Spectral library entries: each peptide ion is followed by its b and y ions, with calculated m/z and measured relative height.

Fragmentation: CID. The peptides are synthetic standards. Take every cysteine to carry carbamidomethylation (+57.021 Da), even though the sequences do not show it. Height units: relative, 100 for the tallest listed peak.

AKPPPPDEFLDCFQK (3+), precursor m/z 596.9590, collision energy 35
> 200.139 7 = b2
> 349.152 1 = y5++
> 405.694 7 = y6++
> 416.714 2 = b8++
> 422.240 2 = y3
> 479.229 5 = y7++
> 490.248 6 = b9++
> 543.750 1 = y8++
> 546.790 10 = b10++
> 582.270 7 = y4
> 588.350 2 = b6
> 649.790 3 = y10++
> 684.319 1 = b12++
> 697.297 34 = y5
> 698.316 17 = y11++
> 703.377 3 = b7
> 746.842 1 = y12++
> 757.853 3 = b13++
> 795.369 100 = y13++
> 810.381 16 = y6
> 821.882 13 = b14++
> 832.420 5 = b8
> 957.450 3 = y7
> 979.488 4 = b9
> 1514.698 2 = b13

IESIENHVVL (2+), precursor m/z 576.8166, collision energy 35
> 231.170 10 = y2
> 243.134 26 = b2
> 330.239 4 = y3
> 412.201 2 = b7++
> 443.250 3 = b4
> 455.753 2 = y8++
> 461.735 36 = b8++
> 467.298 3 = y4
> 511.269 100 = b9++
> 520.275 3 = y9++
> 710.383 11 = y6
> 823.467 7 = y7
> 910.499 46 = y8
> 922.463 26 = b8
> 1021.531 20 = b9
> 1039.542 2 = y9

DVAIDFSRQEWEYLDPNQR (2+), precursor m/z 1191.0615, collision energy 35
> 514.251 79 = b5
> 904.452 1 = b8
> 905.448 7 = y7
> 934.429 27 = b15++
> 1084.014 1 = y17++
> 1133.548 30 = y18++
> 1161.553 8 = b10
> 1220.569 6 = y9
> 1347.633 1 = b11
> 1476.675 6 = b12
> 1477.671 5 = y11
> 1752.823 9 = b14
> 1867.850 100 = b15

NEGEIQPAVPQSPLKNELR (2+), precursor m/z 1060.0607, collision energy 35
> 430.157 3 = b4
> 531.289 1 = y4
> 543.241 2 = b5
> 591.336 2 = y10++
> 671.299 3 = b6
> 724.915 7 = y13++
> 788.944 2 = y14++
> 839.389 1 = b8
> 845.486 4 = y15++
> 869.520 6 = y7
> 910.007 2 = y16++
> 938.458 24 = b9
> 956.552 5 = y8
> 1003.039 1 = y18++
> 1163.569 2 = b11
> 1181.664 100 = y10
> 1280.732 6 = y11
> 1351.769 2 = y12
> 1448.822 43 = y13
> 1576.881 4 = y14
> 1831.918 2 = b17

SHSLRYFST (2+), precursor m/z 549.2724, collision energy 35
> 207.098 8 = y2
> 225.098 49 = b2
> 312.130 8 = b3
> 372.693 4 = b6++
> 425.214 1 = b4
> 437.227 5 = y7++
> 446.227 37 = b7++
> 489.743 80 = b8++
> 505.756 13 = y8++
> 517.229 4 = y4
> 581.315 9 = b5
> 673.330 8 = y5
> 744.379 8 = b6
> 786.414 26 = y6
> 873.446 100 = y7
> 891.447 18 = b7
> 978.479 5 = b8

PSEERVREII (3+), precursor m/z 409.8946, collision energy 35
> 132.102 1 = y1
> 185.092 1 = b2
> 314.135 2 = b3
> 393.253 4 = y6++
> 443.177 1 = b4
> 457.775 17 = y7++
> 492.249 4 = b8++
> 522.296 13 = y8++
> 548.791 7 = b9++
> 565.812 100 = y9++

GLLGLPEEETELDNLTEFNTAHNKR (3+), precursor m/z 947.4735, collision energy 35
> 454.302 43 = b5
> 1081.011 14 = y18++
> 1194.059 14 = y20++
> 1250.601 29 = y21++
> 1279.112 100 = y22++

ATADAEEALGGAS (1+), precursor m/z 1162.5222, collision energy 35
> 604.294 2 = y7
> 688.278 3 = b7
> 733.336 2 = y8
> 759.316 10 = b8
> 872.400 26 = b9
> 929.421 19 = b10
> 986.443 30 = b11
> 990.437 1 = y11
> 1057.480 100 = b12
> 1091.485 1 = y12

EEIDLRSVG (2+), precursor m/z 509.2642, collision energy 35
> 175.108 7 = y2
> 259.092 19 = b2
> 262.140 9 = y3
> 372.177 9 = b3
> 380.222 35 = y7++
> 418.241 100 = y4
> 422.214 2 = b7++
> 444.743 7 = y8++
> 471.748 84 = b8++
> 487.203 19 = b4
> 531.325 44 = y5
> 600.288 7 = b5
> 646.352 88 = y6
> 756.389 7 = b6
> 759.436 42 = y7
> 843.421 5 = b7